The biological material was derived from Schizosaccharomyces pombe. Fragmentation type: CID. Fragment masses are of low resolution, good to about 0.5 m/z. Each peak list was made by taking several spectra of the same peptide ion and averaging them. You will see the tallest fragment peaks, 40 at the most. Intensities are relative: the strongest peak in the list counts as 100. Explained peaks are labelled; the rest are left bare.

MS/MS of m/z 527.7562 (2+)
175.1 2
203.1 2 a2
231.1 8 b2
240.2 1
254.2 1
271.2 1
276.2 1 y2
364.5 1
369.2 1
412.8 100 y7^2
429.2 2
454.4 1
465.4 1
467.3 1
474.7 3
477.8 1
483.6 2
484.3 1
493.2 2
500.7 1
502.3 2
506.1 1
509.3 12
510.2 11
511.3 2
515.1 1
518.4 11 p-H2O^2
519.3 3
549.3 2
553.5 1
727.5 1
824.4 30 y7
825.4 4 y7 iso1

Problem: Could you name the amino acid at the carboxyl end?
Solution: Lysine (K)

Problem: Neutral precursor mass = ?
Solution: Mass (neutral) 1053.498 Da, computed as (m/z − 1.00728) × 2.

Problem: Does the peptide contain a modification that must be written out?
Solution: No modifications to list.

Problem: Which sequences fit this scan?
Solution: TEPPQPEEK - high

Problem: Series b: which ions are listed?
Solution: b2.

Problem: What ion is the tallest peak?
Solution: Peak at m/z 412.8, assigned y7^2: the last 7 residues (PPQPEEK), charge 2+.